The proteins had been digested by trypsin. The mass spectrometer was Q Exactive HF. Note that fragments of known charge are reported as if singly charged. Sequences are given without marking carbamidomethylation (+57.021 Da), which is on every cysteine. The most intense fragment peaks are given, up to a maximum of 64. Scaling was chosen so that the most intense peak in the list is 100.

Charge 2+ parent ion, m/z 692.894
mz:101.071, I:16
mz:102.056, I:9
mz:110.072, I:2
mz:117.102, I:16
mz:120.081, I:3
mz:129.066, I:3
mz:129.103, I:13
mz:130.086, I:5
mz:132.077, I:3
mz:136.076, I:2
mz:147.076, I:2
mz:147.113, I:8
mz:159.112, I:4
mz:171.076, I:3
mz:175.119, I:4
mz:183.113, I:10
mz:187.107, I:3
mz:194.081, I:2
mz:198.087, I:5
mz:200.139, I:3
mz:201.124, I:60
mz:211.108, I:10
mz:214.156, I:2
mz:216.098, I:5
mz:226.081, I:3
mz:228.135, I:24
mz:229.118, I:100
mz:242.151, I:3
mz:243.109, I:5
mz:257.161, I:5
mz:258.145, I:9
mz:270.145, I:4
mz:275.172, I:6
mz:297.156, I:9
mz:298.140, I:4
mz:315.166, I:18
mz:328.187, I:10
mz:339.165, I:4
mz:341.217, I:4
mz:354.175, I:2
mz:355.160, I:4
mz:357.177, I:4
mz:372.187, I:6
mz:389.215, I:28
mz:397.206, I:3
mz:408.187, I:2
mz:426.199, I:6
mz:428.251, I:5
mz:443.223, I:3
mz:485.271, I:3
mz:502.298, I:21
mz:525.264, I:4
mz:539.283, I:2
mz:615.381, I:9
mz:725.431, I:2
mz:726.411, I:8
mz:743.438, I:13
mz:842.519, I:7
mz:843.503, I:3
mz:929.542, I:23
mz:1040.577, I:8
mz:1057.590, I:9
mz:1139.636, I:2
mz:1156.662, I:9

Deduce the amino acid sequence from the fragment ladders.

Precursor m/z = 692.894, charge = 2+, neutral mass = 1383.773 Da.

y series (read from the C-terminus; start 19.018, water plus a proton):
y1 147.113: +128.095 = K
y2 275.172: +128.059 = Q
y3 389.215: +114.043 = N
y4 502.298: +113.083 = L/I
y5 615.381: +113.083 = L/I
y6 743.438: +128.057 = Q
y8 929.542: +186.104 = a gap that could be S + V
y10 1156.662: +227.120 = a gap that could be A + R, or L/I + N, or Q + V
Remaining mass between the last y ion and MH+: 228.12 = a gap that could be D + L/I, or E + V

The b ions, taken from the N-terminus, build up from a proton (1.007):
b2 229.118: +228.111 = a gap that could be D + L/I, or E + V, or M + P
b3 328.187: +99.069 = V

b 328.187 plus y 929.542 differs from the neutral mass plus two protons by 128.06 = Q

Reading, N- to C-terminus: <228.111>VQ<186.104>QLLNQK (unresolved stretches are given as masses). Read L as L or I.

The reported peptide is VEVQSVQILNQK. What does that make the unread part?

228.111 Da is VE, whose residues add up to 228.111.
186.104 Da is SV, whose residues add up to 186.100.
Peptide mass: 1383.772 Da (calculated).

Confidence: almost certain, 99%
Marked peaks:
ion	m/z
imm(Q)	101.071
imm(E)	102.056
y(1)-H2O	129.103
y(1)-NH3	130.086
y(1)	147.113
int SV-CO	159.112
int SV	187.107
int QS-H2O	198.087
int VQ-CO	200.139
a(2)	201.124
b(2)-H2O	211.108
int QI-CO	214.156
int QS	216.098
int VQ	228.135
b(2)	229.118
int QI	242.151
int NQ	243.109
y(2)-H2O	257.161
y(2)-NH3	258.145
y(2)	275.172
int VQS-H2O	297.156
int VQS	315.166
b(3)	328.187
int EVQ-H2O	339.165
int VQI	341.217
int EVQ	357.177
y(3)-NH3	372.187
y(3)	389.215
int SVQI	428.251
int QSVQ	443.223
y(4)-NH3	485.271
y(4)	502.298
b(5)-H2O	525.264
y(5)	615.381
y(6)-NH3	726.411
y(6)	743.438
y(8)	929.542
y(9)-NH3	1040.577
y(10)-NH3	1139.636
y(10)	1156.662